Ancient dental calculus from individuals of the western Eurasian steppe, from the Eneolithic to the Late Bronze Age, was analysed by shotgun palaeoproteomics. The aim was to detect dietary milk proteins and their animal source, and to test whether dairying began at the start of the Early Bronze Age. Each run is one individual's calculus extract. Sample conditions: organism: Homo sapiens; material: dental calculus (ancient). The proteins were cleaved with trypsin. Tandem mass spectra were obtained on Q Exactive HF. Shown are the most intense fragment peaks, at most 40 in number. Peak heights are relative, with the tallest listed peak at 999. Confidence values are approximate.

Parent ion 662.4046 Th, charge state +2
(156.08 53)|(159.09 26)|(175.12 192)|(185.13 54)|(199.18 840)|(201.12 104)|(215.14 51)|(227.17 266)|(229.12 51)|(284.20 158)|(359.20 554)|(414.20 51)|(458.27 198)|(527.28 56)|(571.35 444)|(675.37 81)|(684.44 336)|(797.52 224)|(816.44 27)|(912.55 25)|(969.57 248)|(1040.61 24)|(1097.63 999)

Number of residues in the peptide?
13 residues in total.

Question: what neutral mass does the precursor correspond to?
Applying (m/z − 1.00728) × 2 yields 1322.795 Da.

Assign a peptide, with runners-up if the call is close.
LIAGGDLILVPSR
Estimated probability: 95%
Runners-up: none found

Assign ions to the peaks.
y1 175.12
y3 359.20
y4 458.27
y5 571.35
y6 684.44
y7 797.52
y8 912.55
y9 969.57
y11 1097.63
b2 227.17
b6 527.28
a2 199.18
IA internal 185.13
DL-CO internal 201.12
DL internal 229.12

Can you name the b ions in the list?
b2 and b6.